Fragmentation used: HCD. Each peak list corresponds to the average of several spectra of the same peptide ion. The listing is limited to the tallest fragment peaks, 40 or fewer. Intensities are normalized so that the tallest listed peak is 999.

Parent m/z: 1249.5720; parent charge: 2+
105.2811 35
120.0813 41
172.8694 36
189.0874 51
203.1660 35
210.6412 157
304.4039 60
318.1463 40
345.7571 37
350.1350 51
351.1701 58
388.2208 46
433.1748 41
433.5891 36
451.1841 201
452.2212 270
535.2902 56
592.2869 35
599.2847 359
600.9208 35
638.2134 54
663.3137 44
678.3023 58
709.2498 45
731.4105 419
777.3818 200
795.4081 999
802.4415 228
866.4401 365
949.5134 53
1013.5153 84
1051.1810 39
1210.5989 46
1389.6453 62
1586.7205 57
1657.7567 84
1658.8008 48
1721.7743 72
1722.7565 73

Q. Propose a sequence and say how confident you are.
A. TSFDLNVANM(+15.99)DNFFAPVFTM(+15.99)GK (confidence 0.99)

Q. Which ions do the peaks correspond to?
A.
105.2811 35 ?
120.0813 41 F immonium
172.8694 36 ?
189.0874 51 b2
203.1660 35 ?
210.6412 157 ?
304.4039 60 ?
318.1463 40 b3-H2O
345.7571 37 ?
350.1350 51 int(SFD)
351.1701 58 y3
388.2208 46 y4-CH4SO
433.1748 41 b4-H2O
433.5891 36 ?
451.1841 201 b4
452.2212 270 y4
535.2902 56 y5-CH4SO
592.2869 35 int(PVFTM(+15.99))
599.2847 359 y5
600.9208 35 ?
638.2134 54 ?
663.3137 44 ?
678.3023 58 b6
709.2498 45 ?
731.4105 419 y7-CH4SO
777.3818 200 b7
795.4081 999 y7
802.4415 228 y8-CH4SO
866.4401 365 y8
949.5134 53 y9-CH4SO
1013.5153 84 y9
1051.1810 39 ?
1210.5989 46 ?
1389.6453 62 y12
1586.7205 57 y14-CH4SO
1657.7567 84 y15-CH4SO
1658.8008 48 ?
1721.7743 72 y15
1722.7565 73 y15 13C

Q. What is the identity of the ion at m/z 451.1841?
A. The ion at m/z 451.1841 is b4, corresponding to the first 4 residues (TSFD), charge 1+.

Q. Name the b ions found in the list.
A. b2, b4, b6 and b7.